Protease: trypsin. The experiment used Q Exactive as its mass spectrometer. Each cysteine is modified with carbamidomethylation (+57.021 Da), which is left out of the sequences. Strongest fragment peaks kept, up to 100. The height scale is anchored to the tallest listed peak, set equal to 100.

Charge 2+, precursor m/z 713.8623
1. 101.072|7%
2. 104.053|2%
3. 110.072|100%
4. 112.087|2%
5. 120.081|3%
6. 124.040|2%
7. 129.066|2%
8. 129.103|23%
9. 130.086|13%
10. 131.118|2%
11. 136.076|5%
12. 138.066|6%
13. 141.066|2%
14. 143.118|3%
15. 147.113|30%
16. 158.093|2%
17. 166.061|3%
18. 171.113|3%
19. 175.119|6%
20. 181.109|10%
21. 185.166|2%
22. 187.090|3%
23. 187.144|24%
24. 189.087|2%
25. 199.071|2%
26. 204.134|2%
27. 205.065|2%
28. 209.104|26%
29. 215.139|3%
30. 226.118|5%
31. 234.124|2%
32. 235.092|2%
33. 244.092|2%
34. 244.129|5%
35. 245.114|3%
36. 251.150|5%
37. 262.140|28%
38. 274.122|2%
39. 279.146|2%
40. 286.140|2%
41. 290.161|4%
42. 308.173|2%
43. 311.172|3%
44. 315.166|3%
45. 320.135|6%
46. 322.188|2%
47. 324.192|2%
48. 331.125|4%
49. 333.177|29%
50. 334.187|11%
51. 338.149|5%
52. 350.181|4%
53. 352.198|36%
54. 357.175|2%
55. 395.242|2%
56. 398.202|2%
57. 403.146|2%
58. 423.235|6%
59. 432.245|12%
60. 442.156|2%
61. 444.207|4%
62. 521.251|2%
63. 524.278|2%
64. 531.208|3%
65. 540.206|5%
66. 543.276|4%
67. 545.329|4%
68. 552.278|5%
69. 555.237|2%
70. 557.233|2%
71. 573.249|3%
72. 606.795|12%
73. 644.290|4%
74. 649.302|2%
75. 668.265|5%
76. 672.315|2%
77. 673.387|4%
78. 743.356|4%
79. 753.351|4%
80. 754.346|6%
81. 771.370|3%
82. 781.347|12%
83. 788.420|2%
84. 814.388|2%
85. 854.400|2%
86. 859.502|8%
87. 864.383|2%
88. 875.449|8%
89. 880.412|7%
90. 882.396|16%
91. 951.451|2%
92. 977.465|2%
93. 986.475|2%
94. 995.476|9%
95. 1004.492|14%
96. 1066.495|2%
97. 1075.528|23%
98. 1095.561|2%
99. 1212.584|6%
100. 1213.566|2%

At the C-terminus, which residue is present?
K, that is, lysine.

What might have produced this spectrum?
{"TLHAESDQLVADK": "99%"}

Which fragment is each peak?
101.07: imm. Q, 110.07: imm. H, 129.10: y1-H2O, 130.09: y1-NH3, 143.12: VA-CO internal, 147.11: y1, 171.11: VA internal, 181.11: HA-CO internal, 187.14: a2, 209.10: HA internal, 215.14: b2, 244.09: DQ internal, 244.13: y2-H2O, 245.11: y2-NH3, 251.15: LH internal, 262.14: y2, 286.14: VAD internal, 315.17: y3-H2O, 320.14: HAE-H2O internal, 322.19: LHA internal, 331.13: SDQ internal, 333.18: y3, 334.19: b3-H2O, 338.15: HAE internal, 352.20: b3, 357.18: DQL internal, 395.24: a4, 403.15: AESD internal, 423.24: b4, 432.25: y4, 444.21: SDQL internal, 545.33: y5, 552.28: b5, 606.80: y11++, 673.39: y6, 788.42: y7, 854.40: a8, 864.38: b8-H2O, 875.45: y8, 882.40: b8, 977.47: b9-H2O, 986.48: y9-H2O, 995.48: b9, 1004.49: y9, 1075.53: y10, 1212.58: y11

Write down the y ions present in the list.
y1, y2, y3, y4, y5, y6, y7, y8, y9, y10 and y11.

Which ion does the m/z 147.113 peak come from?
The ion at m/z 147.113 is y1, corresponding to the last residue (K), charge 1+.